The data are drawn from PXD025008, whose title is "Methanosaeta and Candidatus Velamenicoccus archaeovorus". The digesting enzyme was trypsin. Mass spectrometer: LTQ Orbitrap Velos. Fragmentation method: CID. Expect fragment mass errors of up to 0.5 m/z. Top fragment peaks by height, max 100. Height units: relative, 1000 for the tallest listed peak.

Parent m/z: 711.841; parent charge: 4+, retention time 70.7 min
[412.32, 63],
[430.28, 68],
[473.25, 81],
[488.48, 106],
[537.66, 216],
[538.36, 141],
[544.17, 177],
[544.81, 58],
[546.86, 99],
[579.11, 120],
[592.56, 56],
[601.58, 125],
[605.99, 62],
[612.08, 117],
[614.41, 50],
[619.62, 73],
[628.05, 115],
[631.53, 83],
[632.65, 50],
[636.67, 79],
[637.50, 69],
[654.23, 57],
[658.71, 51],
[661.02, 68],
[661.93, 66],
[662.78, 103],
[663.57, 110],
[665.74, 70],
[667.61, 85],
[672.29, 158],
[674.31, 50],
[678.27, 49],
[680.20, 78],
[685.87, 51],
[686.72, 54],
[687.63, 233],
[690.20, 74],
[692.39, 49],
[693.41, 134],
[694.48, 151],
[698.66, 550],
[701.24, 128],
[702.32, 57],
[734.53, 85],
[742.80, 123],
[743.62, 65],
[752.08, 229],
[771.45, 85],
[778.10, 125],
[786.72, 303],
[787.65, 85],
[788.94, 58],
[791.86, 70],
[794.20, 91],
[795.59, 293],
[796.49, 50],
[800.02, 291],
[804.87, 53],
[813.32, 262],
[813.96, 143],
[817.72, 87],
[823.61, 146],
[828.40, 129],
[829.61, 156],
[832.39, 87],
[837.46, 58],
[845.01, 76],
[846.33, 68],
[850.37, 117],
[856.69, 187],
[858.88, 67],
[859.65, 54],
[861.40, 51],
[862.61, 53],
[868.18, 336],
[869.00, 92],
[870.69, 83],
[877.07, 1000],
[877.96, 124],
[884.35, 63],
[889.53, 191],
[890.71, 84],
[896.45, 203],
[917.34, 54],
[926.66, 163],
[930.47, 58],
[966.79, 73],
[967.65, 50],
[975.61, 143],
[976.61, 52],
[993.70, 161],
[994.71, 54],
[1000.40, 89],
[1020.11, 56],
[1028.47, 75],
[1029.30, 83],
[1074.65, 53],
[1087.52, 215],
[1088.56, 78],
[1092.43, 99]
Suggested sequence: SATVAPYVGFVYSETANPTGMEVYYK
Assignment confidence: 99%
Modifications: none
Intensity explained: 32%
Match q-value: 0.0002
Precursor neutral mass: 2843.335 Da
Annotation:
  877.07 y15 2+
  868.18 y15-H2O 2+
  786.72 b15 2+ or y14-H2O 2+
  795.59 y14 2+
  752.08 y13 2+
  1087.52 y9
  889.53 y7
  926.66 y16 2+
  993.70 b10
  975.61 b10-H2O
  1000.40 y17 2+
  832.39 y6
  771.45 b8-H2O
  890.71 y7 iso1
  473.25 y3
  1088.56 y9 iso1
  430.28 b5
  412.32 b5-H2O
  994.71 b10 iso1
  1074.65 b11-H2O
  976.61 b10-H2O iso1